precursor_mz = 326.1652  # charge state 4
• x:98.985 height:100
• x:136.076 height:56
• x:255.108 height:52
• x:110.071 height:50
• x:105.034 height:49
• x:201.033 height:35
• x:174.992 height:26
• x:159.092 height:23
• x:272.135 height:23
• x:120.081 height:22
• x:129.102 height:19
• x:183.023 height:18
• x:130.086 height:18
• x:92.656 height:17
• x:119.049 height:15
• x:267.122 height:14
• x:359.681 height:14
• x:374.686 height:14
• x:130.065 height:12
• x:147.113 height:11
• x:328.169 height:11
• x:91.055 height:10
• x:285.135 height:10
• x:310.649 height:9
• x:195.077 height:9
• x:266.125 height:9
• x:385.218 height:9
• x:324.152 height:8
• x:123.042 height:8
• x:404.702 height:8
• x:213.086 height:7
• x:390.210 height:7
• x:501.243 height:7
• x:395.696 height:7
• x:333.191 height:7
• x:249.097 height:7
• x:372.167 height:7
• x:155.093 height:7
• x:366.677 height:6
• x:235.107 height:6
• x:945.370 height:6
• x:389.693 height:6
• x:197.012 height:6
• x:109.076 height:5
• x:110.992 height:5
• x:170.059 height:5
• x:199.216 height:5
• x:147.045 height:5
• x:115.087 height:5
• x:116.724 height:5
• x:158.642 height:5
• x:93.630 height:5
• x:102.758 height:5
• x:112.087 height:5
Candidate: DRLDFHQGWK
Conf.: 99%
Modifications: none
Molecular formula: C59H84N18O16
Theoretical neutral mass: 1300.6313 Da
Mass error: +0.3 ppm
Explained intensity: 33%
Backbone bonds with an ion: 6 of 9
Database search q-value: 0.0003
Source protein: Sentrin-specific protease 3 (SENP3, Q9H4L4)
Species: Homo sapiens
Precursor neutral mass: 1300.632 Da
Order taken from the database: D1-R2, D4-F5, H6-Q7
Assigned peaks: [(110.071, "Imm-H"), (112.087, "Imm-R-NH3"), (120.081, "Imm-F"), (129.102, "y1-H2O"), (130.086, "y1-NH3"), (147.113, "y1"), (159.092, "Imm-W"), (255.108, "b2-NH3"), (272.135, "b2"), (328.169, "y5++"), (333.191, "y2"), (372.167, "QGW internal"), (385.218, "b3"), (390.210, "y3"), (501.243, "y4-NH3")]

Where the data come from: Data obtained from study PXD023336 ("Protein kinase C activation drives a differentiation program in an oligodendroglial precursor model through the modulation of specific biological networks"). The biological material was derived from Homo sapiens. Conditions of this sample: strain: MO3.13 oligodendroglial cell line; material: cells; treatment: untreated control; medium: DMEM high glucose with 10% FBS. The peptides result from digestion with trypsin. Tandem mass spectra were obtained on Q Exactive by means of HCD fragmentation.